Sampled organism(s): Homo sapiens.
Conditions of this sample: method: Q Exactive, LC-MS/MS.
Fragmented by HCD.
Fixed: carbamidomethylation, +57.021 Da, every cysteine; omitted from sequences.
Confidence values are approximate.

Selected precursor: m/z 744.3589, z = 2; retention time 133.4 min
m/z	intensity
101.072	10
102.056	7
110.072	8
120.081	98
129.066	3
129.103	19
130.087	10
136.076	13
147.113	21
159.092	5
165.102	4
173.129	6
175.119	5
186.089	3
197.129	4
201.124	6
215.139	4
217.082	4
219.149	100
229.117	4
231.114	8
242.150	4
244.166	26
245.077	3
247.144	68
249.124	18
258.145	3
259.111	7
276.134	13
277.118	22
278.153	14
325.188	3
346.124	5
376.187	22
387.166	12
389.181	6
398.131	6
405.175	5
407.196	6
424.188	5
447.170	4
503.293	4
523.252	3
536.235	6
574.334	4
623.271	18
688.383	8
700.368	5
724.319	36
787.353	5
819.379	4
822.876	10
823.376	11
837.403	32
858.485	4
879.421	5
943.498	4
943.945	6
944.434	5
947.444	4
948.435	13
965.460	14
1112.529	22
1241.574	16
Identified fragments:
- y1, 147.113
- y2, 278.153
- y3, 407.196
- y4, 536.235
- y5, 623.271
- y6, 724.319
- y7, 837.403
- y8, 965.460
- y9, 1112.529
- y10, 1241.574
- b2, 247.144
- b3, 376.187
- b4, 523.252
- y1-H2O, 129.103
- y1-NH3, 130.087
- y3-H2O, 389.181
- y8-H2O, 947.444
- y8-NH3, 948.435
- a2, 219.149
- internal LT-H2O, 197.129
- internal LT, 215.139
- internal SE, 217.082
- internal QL, 242.150
- internal FE-CO, 249.124
- internal FQ, 276.134
- internal FE, 277.118
- internal SEE, 346.124
- internal EFQ-H2O, 387.166
- internal EFQ, 405.175
- internal FEF, 424.188
- internal TSEE, 447.170
- immonium Q, 101.072
- immonium E, 102.056
- immonium F, 120.081
What it could be:
1. VFEFQLTSEEMK, probability 99%
Calculated monoisotopic mass: 1486.7014 Da | Mass error: +1.3 ppm | Explained intensity: 77% | Neutral mass: 1486.703 Da | Order taken from the database: V1-F2